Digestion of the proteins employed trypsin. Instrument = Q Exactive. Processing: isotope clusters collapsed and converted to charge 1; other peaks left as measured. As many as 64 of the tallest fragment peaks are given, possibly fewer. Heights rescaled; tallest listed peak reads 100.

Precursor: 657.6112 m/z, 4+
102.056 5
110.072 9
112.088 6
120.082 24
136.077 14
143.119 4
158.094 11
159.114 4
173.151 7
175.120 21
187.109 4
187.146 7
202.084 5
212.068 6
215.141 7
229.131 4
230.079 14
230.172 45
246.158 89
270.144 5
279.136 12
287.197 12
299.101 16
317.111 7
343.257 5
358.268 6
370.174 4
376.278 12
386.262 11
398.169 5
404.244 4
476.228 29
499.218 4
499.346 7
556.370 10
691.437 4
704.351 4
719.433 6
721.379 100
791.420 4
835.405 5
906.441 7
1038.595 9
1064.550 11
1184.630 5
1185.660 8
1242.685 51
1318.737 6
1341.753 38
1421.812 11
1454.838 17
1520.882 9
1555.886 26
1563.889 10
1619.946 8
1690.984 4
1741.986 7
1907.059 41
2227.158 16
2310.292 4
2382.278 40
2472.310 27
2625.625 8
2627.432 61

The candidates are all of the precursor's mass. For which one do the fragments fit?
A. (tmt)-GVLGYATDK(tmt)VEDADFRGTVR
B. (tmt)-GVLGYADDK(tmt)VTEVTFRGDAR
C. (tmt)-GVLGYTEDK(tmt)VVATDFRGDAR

(C)
b and y ions matched in the spectrum: 6 for A, 10 for B and 16 for C.

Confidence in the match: 0.99
Annotation: {"y6": 721.38, "y2": 246.16, "precursor": 2627.43, "intact tag": 230.17, "b14": 1907.06, "b18": 2382.28, "int DFRG": 476.23, "F immonium": 120.08, "y1": 175.12, "Y immonium": 136.08, "b1": 287.20, "b8": 1064.55, "b9": 1421.81, "y1-NH3": 158.09, "b2": 386.26, "y12": 1563.89, "b4": 556.37, "b10": 1520.88, "b11": 1619.95, "b3": 499.35, "a2": 358.27, "b5": 719.43, "R-NH3 immonium": 112.09, "E immonium": 102.06, "y6-NH3": 704.35, "y2-NH3": 229.13, "a5": 691.44, "b12": 1690.98}